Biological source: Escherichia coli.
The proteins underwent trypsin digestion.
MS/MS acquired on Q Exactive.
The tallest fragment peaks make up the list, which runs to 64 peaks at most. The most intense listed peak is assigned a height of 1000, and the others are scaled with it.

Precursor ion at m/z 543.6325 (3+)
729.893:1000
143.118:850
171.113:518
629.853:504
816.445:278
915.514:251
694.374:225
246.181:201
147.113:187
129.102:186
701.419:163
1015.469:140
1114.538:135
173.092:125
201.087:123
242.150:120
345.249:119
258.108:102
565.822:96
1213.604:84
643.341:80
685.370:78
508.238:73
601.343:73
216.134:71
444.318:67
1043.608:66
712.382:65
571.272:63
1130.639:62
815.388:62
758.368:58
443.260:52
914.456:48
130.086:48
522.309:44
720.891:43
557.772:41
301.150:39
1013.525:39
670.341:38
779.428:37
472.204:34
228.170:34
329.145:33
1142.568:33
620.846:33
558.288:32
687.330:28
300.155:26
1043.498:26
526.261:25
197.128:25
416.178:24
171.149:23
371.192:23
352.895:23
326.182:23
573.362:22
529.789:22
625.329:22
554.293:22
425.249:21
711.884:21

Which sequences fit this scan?
AVAEGASKVDGAEVVVK
Assignment confidence: very high
Other contenders: -

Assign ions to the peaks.
147.113: y1
246.181: y2
345.249: y3
444.318: y4
573.362: y5
701.419: y7
816.445: y8
915.514: y9
1043.608: y10
522.309: y10^2+
1130.639: y11
565.822: y11^2+
601.343: y12^2+
629.853: y13^2+
694.374: y14^2+
729.893: y15^2+
779.428: y16^2+
171.113: b2
242.150: b3
371.192: b4
129.102: y1-H2O
130.086: y1-NH3
228.170: y2-H2O
620.846: y13-H2O^2+
685.370: y14-H2O^2+
720.891: y15-H2O^2+
143.118: a2
173.092: int(AE-CO)
201.087: int(AE)
216.134: int(SK)
258.108: int(AEG)
300.155: int(VAE)
329.145: int(AEGA)

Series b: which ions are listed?
b2, b3 and b4.

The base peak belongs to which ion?
That peak, m/z 729.893, is y15^2+: the last 15 residues (AEGASKVDGAEVVVK), charge 2+.

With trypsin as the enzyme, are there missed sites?
The enzyme failed to cut after K8, giving a count of 1.

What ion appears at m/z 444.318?
Assignment for m/z 444.318: y4, i.e. the last 4 residues (VVVK), charge 1+.